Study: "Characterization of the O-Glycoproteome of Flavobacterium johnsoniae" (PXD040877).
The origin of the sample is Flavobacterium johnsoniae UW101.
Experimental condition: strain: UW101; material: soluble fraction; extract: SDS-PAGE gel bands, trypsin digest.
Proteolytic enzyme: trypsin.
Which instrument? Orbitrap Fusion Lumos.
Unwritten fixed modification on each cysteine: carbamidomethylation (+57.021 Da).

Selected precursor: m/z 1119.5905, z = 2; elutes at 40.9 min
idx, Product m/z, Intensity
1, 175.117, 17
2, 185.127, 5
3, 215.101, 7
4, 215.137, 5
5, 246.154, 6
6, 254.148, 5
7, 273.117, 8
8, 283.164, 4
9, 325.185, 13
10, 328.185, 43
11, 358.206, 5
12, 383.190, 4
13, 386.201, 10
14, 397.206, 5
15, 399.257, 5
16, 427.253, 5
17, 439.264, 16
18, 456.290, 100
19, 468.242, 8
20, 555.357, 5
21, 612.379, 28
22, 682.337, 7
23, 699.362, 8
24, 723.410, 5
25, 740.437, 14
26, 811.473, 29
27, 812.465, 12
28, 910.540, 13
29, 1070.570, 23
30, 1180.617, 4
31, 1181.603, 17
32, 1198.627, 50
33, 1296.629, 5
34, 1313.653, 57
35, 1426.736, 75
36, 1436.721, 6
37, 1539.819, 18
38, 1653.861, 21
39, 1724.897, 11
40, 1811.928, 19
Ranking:
1) LAE(+14.02)VSANIIDQCVAQGVPLAR 0.90
PTMs: methylation on E3; Molecular formula: C96H164N28O31S; Precursor error: -7.8 ppm; Bonds covered: 18 of 20; Species: Flavobacterium johnsoniae; Precursor neutral mass: 2237.166 Da
Fragment matches:
456.290 y4
1426.736 y13
1313.653 y12
1198.627 y11
328.185 b3
811.473 y8
612.379 y6
1070.570 y10
1653.861 y15
1811.928 y17
1539.819 y14
175.117 y1
1181.603 y11-NH3
439.264 y4-NH3
740.437 y7
910.540 y9
1724.897 y16
386.201 int(SANI)
699.362 b7
273.117 int(SAN)
215.101 int(AE(+14.02))
682.337 b7-NH3
246.154 y2
185.127 b2
555.357 y5
399.257 a4
1296.629 y12-NH3
254.148 int(GVP)
427.253 b4
723.410 y7-NH3